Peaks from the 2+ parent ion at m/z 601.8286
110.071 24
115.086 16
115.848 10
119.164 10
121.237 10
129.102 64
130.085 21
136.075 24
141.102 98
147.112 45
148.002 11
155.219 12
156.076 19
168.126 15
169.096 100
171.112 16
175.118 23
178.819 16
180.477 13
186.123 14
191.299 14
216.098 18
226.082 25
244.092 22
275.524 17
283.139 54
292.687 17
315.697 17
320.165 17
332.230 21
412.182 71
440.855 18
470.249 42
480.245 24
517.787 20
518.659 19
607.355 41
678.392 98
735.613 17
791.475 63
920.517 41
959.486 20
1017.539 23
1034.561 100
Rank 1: (+26)-AANELAFQGKK, 0.85
PTMs: an acetaldehyde adduct on the N-terminus
Monoisotopic mass: 1201.6455 Da
Mass error: -2.4 ppm
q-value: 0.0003
Protein: NADH dehydrogenase subunit L (nuoL, A5FKJ6)
Location: 589-599
Neutral mass: 1201.643 Da
Residues whose order the peaks leave open: A1-A2, F7-Q8, G9-K10
Fragment matches: [(129.102, "y1-H2O"), (130.085, "y1-NH3"), (141.102, "a2"), (147.112, "y1"), (169.096, "b2"), (186.123, "internal GK"), (216.098, "internal NE-CO"), (226.082, "internal NE-H2O"), (244.092, "internal NE"), (283.139, "b3"), (332.230, "y3"), (412.182, "b4"), (517.787, "y9^2"), (607.355, "y5"), (678.392, "y6"), (791.475, "y7"), (920.517, "y8"), (1017.539, "y9-NH3"), (1034.561, "y9")]

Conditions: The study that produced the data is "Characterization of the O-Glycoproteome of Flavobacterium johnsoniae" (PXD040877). Sample organism: Flavobacterium johnsoniae UW101. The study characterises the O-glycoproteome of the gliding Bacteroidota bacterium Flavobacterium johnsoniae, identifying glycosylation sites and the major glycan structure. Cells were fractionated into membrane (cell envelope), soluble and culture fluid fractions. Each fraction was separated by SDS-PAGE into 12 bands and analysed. Sample conditions: strain: UW101; extract: SDS-PAGE gel bands, trypsin digest. Enzyme used for proteolysis: trypsin. Acquired on Orbitrap Fusion Lumos.